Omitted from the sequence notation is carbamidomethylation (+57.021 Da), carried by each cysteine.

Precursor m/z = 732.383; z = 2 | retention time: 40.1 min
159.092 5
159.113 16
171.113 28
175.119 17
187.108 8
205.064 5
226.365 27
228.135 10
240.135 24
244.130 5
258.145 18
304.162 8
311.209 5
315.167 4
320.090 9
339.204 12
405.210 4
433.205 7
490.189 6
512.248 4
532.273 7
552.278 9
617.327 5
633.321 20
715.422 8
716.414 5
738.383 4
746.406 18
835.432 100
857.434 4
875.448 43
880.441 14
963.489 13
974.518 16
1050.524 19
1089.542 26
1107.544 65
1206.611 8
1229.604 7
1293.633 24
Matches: {"AVSVGSQPSVFTER": "strong, 90%"}
Formula: C63H102N18O22 | Calculated mass: 1462.7416 Da | Share of listed intensity explained: 64% | Bonds covered: 11 of 13 | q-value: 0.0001 | Protein match: Tyrosine-protein phosphatase non-receptor type 21 (PTPN21, Q16825) | Position in protein: 668-681 | Stretches of unproven order: A1-V2, S9-V10
What each peak is: internal VS-CO = 159.11 | b2 = 171.11 | y1 = 175.12 | internal VS = 187.11 | b3-H2O = 240.14 | internal SVG = 244.13 | b3 = 258.15 | y2 = 304.16 | b4-H2O = 339.20 | y3 = 405.21 | y4 = 552.28 | y6 = 738.38 | y7 = 835.43 | y8 = 963.49 | y9 = 1050.52 | y10-H2O = 1089.54 | y10 = 1107.54 | y11 = 1206.61 | y12 = 1293.63
Likely co-fragmented peptide: VAGM[Oxidation]DVELTVEER, charge 2, m/z 732.36; its peaks: b3 = 228.14 | y3 = 433.21 | y4 = 532.27 | y5 = 633.32 | y6 = 746.41 | y7 = 875.45 | y8 = 974.52

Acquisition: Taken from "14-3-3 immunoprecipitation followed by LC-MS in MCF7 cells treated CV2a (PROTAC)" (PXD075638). The material is from Homo sapiens. Experimental condition: strain: MCF7; material: cells; extract: pan-14-3-3 immunoprecipitation. Proteolysis was carried out with trypsin. Fragment spectra were generated by HCD and measured on Orbitrap Exploris 480.